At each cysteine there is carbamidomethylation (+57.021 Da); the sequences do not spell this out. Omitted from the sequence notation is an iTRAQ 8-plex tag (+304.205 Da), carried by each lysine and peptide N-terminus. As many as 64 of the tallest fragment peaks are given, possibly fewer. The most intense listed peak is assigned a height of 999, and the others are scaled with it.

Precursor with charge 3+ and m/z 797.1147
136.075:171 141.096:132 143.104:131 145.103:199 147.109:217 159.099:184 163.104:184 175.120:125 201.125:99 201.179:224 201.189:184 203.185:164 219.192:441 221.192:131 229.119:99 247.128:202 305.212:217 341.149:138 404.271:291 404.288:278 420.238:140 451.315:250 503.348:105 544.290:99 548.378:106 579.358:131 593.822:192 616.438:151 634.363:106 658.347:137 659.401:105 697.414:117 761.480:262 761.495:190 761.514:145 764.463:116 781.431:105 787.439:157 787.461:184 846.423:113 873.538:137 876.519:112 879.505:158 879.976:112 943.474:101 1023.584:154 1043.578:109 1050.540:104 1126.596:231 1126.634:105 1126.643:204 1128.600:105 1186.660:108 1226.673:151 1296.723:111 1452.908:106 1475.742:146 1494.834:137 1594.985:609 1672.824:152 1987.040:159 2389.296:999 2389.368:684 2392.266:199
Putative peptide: VVLTSSMAAVSYN[+0.9840]GKPR, 90%
PTMs: deamidation on N13; Molecular formula: C91[13C]14H177N27[15N]2O31S; Calculated monoisotopic mass: 2388.3296 Da; Mass error: -3.1 ppm; Intensity explained: 14%; Species: Arachis hypogaea; Residues the ladder does not order: T4-A8, A9-V10, S11-Y12, G14-P16
Fragment matches:
- imm(Y), 136.075
- y1, 175.120
- intact tag, 305.212
- b1, 404.288
- b2, 503.348
- b3, 616.438
- y4, 761.495
- b6-18, 873.538
- y5, 876.519
- y7, 1126.634
- y9, 1296.723

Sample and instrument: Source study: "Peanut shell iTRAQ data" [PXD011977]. Source organism: Arachis hypogaea. Conditions of this sample: run type: fraction series; material: shell; extract: high-pH reversed-phase peptide fraction; itraq channels: mixed treatment conditions. Digestion was done with trypsin. The measurements were made on TripleTOF 5600.